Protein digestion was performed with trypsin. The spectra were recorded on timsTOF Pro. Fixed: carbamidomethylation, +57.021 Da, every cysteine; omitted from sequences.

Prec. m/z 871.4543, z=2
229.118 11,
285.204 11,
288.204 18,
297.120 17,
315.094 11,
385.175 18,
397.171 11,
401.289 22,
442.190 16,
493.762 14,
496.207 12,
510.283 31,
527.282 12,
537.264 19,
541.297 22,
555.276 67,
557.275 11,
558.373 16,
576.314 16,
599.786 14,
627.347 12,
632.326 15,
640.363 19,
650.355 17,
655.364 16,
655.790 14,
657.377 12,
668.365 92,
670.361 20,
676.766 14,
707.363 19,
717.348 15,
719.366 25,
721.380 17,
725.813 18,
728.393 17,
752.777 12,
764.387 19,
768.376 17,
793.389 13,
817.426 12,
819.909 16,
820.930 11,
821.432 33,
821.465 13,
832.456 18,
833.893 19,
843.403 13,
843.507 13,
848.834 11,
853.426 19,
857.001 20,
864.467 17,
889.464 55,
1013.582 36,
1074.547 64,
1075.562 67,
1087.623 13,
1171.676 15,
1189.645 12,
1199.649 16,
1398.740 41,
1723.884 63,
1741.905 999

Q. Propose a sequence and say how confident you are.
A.
1) TPDAGLIGQGLSGTADLR (prob. 99%)

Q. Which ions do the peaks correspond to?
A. 288.204 y2 | 385.175 b4 | 442.190 b5 | 527.282 a6 | 537.264 b6-18 | 555.276 b6 | 632.326 y6 | 640.363 a7 | 650.355 b7-18 | 668.365 b7 | 670.361 y14-18^2 | 707.363 b8-18 | 719.366 y7 | 820.930 y17^2 | 832.456 y8 | 853.426 b9 | 889.464 y9 | 1074.547 y11 | 1741.905 parent

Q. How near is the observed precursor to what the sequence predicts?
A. Calculated m/z: 871.4576; error: -3.8 ppm.

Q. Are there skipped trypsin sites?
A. None were missed.

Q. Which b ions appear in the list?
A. b4, b5, b6, b7 and b9.